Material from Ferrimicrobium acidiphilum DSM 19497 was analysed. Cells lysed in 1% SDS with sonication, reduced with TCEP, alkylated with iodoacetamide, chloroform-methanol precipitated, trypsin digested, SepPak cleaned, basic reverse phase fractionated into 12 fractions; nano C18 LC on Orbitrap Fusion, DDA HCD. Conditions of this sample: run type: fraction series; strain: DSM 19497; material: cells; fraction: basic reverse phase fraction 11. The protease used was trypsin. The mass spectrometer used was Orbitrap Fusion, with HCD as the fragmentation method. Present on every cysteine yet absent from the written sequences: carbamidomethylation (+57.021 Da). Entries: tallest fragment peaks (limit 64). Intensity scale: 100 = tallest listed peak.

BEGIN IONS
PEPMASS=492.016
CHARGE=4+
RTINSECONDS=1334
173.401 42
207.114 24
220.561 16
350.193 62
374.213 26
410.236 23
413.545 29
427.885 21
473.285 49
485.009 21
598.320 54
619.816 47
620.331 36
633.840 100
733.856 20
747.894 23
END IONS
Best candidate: RVNAQLHYVGGAPEVAQR
Chance of being right: 90%
PTMs: none; Theoretical neutral mass: 1964.0340 Da; Bonds covered: 5 of 17; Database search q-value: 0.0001; Source protein: Iron-sulfur cluster carrier protein (minD, A0A0D8FSW5); Position in protein: 40-57; Residues the ladder does not order: R1-H7, Y8-G11, P13-E14, A16-R18
Ion assignments: y6^2 350.19; y3 374.21; b7^2 410.24; y4 473.29; b11^2 598.32; b12^2 633.84